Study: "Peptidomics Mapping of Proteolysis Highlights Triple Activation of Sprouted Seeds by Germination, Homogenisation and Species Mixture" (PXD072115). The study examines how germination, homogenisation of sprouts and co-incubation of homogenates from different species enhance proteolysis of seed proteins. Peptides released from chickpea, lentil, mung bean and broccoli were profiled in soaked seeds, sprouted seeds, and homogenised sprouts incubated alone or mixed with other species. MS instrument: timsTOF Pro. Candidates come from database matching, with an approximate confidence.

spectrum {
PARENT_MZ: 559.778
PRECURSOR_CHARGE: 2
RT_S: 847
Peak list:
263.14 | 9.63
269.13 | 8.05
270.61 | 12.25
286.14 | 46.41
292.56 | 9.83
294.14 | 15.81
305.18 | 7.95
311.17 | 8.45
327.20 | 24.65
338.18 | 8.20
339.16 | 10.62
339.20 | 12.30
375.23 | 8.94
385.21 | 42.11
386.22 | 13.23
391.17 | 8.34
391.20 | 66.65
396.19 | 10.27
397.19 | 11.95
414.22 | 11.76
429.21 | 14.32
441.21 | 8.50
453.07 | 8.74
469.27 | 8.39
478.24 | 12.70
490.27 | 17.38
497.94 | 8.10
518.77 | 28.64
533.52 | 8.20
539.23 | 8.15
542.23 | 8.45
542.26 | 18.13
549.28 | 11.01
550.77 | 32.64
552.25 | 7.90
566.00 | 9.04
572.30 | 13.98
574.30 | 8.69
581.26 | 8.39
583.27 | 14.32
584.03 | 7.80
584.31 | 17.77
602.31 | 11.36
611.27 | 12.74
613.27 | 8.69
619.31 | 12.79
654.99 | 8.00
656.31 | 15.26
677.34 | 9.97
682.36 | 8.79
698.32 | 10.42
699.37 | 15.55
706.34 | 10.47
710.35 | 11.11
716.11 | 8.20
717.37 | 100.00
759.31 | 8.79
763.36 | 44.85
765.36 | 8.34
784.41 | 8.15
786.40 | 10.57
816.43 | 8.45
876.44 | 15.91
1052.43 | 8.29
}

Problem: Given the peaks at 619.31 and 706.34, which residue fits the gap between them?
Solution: The interval measures 87.03 and matches serine (S), residue mass 87.03.

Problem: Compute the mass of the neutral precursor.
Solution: 1117.541 Da, which is the difference m/z − 1.00728 multiplied by 2.

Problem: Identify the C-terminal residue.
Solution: Lysine [K].

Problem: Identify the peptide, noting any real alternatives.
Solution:
1. QNLGSEVPM(+15.99)K (prob. 99%)

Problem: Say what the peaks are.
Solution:
294.14  y2
391.20  y3
490.27  y4
619.31  y5
706.34  y6
763.36  y7
876.44  y8
327.20  y3-64
699.37  y7-64
338.18  b3-18
339.16  b3-17
396.19  b4-17
611.27  b6-18
710.35  b7-18
550.77  precursor-18^2

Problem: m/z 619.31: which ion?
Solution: m/z: 619.31 | Ion: y5 | Description: the last 5 residues (EVPMK), charge 1+

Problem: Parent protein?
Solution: NADPH-dependent aldehyde reductase 1, chloroplastic-like (LOC101505375, A0A1S2YP40, Cicer arietinum), residues 245 to 254 (shared; other genes: 1).

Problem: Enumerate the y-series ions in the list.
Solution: y2, y3, y4, y5, y6, y7 and y8.